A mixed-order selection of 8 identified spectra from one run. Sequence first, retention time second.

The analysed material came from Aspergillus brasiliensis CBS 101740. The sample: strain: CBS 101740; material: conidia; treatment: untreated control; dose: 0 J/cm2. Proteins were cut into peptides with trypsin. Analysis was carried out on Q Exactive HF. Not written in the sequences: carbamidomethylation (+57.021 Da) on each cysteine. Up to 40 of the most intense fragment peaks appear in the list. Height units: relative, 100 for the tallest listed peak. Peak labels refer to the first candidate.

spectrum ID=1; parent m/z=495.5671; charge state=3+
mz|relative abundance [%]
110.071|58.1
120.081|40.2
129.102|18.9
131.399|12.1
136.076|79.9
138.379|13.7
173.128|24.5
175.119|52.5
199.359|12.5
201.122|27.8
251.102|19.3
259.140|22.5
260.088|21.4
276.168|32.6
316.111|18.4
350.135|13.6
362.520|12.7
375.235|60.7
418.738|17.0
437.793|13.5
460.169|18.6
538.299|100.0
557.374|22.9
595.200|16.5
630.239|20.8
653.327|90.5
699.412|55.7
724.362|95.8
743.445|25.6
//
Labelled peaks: y1 +R = 175.119, y2 +T = 276.168, y3 +V = 375.235, y4 +Y = 538.299, y5 +D = 653.327, y6 +A = 724.362, b3 +SGD = 260.088, b5 +EA = 460.169, y2-NH3 = 259.140, b7-H2O = 630.239, int SL-CO = 173.128, int SL = 201.122, int ADY = 350.135, imm Y = 136.076
Possible sequences: {"SGDEATSLADYVTR": "very high"}
RT (min): 53.8

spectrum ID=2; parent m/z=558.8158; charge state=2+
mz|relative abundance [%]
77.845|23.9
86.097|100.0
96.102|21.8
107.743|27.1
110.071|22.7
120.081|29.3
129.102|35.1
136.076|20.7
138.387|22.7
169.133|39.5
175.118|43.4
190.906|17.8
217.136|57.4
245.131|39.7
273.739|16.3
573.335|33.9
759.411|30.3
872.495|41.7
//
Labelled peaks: y1 +R = 175.118, y5 = 573.335, y6 +W = 759.411, y7 +L = 872.495, b2 +IM = 245.131, a2 = 217.136, imm L/I = 86.097
Possible sequences: {"IMLWVALDR": "very high"}
RT (min): 77.2

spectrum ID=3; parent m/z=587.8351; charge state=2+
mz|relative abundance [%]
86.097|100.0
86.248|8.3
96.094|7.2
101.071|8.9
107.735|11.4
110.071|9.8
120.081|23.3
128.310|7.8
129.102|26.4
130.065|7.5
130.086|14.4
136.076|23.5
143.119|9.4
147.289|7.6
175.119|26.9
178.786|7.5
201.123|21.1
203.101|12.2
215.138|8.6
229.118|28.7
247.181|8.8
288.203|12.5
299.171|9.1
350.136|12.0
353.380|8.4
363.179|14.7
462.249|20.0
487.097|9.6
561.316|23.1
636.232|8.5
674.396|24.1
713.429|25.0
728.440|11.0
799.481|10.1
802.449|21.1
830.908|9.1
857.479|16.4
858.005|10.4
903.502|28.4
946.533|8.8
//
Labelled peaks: y1 +R = 175.119, y3 +GM = 363.179, y4 +V = 462.249, y5 +V = 561.316, y6 +L = 674.396, y7 +Q = 802.449, y8 +T = 903.502, b7 = 713.429, int IT = 215.138, imm L/I = 86.097, imm Q = 101.071
Possible sequences: {"TGITQLVVGMR": "very high"}
RT (min): 57.8

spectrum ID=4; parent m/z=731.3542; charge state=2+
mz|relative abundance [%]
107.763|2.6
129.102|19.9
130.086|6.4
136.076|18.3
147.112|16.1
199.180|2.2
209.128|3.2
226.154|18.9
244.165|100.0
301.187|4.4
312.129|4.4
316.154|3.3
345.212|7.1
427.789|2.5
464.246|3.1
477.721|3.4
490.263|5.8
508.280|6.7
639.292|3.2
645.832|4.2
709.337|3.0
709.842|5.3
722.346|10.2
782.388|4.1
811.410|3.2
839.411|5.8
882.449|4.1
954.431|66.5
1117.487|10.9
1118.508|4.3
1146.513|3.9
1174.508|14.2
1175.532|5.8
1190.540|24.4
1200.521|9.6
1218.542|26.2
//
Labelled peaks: y1 +K = 147.112, y2 +P = 244.165, y3 +T = 345.212, y4 +Y = 508.280, b5 = 639.292, b7 +TV = 839.411, b8 +D = 954.431, b8(2+) = 477.721, b9 +Y = 1117.487, b10 +T = 1218.542, y1-H2O = 129.102, y1-NH3 = 130.086, y2-H2O = 226.154, y4-H2O = 490.263, b3-NH3 = 312.129, b10-H2O = 1200.521, a7 = 811.410, a10 = 1190.540, prec-H2O(2+) = 722.346, imm Y = 136.076
Possible sequences: {"GDRFYTVDYTPK": "very high"}
RT (min): 35.5

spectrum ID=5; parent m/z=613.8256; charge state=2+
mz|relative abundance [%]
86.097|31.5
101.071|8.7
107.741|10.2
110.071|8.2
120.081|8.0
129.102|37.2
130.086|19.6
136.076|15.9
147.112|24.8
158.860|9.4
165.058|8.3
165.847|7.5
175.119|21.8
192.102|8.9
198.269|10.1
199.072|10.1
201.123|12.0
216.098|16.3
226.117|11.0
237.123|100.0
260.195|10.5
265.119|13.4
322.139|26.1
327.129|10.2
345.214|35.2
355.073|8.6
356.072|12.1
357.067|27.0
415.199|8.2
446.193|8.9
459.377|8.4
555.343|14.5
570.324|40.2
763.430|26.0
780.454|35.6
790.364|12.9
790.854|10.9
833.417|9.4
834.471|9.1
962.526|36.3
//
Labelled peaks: y1 +K = 147.112, y2 +L = 260.195, y7 = 763.430, y8 +A = 834.471, y10 +GA = 962.526, b2 +TY = 265.119, b3 +G = 322.139, y1-H2O = 129.102, y1-NH3 = 130.086, a2 = 237.123, imm L/I = 86.097, imm Y = 136.076
Possible sequences: {"TYGAAPYATALK": "very high"}
RT (min): 37.4

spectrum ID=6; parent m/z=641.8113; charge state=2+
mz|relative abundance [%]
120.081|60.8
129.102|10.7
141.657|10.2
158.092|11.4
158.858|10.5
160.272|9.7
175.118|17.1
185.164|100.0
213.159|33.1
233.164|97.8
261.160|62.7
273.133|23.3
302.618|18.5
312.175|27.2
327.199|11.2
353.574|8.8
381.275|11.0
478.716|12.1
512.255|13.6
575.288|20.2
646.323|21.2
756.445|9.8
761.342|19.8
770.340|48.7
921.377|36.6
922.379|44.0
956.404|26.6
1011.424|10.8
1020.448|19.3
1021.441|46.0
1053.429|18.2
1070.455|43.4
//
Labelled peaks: y1 +R = 175.118, y2 +H = 312.175, y4 +AE = 512.255, y6 +EE = 770.340, y7 +W = 956.404, y7(2+) = 478.716, y8 +N = 1070.455, b2 +VI = 213.159, b3 +N = 327.199, y1-NH3 = 158.092, y8-NH3 = 1053.429, a2 = 185.164
Possible sequences: {"VINWEEAEHR": "very high"}
RT (min): 28.2

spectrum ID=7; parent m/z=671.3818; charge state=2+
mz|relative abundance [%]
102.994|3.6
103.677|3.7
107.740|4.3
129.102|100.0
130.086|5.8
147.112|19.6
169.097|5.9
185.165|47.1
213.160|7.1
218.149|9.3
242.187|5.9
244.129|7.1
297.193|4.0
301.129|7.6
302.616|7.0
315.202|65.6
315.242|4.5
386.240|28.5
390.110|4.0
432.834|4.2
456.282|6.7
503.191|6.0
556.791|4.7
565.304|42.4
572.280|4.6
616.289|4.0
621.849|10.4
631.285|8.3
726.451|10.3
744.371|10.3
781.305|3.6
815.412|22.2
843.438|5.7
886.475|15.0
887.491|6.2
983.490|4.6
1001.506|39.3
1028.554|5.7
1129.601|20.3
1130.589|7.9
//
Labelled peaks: y1 +K = 147.112, y2 +A = 218.149, y3 +P = 315.202, y4 +A = 386.240, y8 = 726.451, y9 +C = 886.475, y10 +D = 1001.506, y11 +K = 1129.601, y11(2+) = 565.304, y12(2+) +I = 621.849, b2 +VI = 213.160, b4 +KD = 456.282, b8 = 843.438, y1-H2O = 129.102, y1-NH3 = 130.086, y3-H2O = 297.193, y10-H2O = 983.490, y11-NH3(2+) = 556.791, a2 = 185.165, int AP = 169.097, int IK = 242.187, int KD = 244.129, int DCGG = 390.110
Possible sequences: {"VIKDCGGLIAPAK": "very high"}
RT (min): 23.6

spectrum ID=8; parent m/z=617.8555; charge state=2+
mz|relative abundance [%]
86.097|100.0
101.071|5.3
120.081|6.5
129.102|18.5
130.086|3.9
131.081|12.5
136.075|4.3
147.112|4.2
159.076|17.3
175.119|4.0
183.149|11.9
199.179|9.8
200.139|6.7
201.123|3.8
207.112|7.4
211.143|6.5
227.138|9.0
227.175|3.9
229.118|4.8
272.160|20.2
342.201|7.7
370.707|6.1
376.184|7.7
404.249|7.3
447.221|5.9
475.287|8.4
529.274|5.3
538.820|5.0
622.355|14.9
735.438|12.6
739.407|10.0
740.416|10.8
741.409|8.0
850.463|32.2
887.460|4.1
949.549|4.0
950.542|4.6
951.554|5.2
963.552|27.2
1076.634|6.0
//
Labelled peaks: y1 +K = 147.112, y3 +KE = 404.249, y4 +A = 475.287, y5 +F = 622.355, y6 +I = 735.438, y7 +D = 850.463, y8 +L = 963.552, y9 +I = 1076.634, y9(2+) = 538.820, b2 +SA = 159.076, b3 +I = 272.160, y1-H2O = 129.102, y1-NH3 = 130.086, a2 = 131.081, int IL-CO = 199.179, int AK = 200.139, int LD-CO = 201.123, int IL = 227.175, int LD = 229.118, int ILD = 342.201, int DIF = 376.184, int DIFA = 447.221, imm L/I = 86.097, imm F = 120.081
Possible sequences: {"SAILDIFAKEK": "very high"}
RT (min): 55.2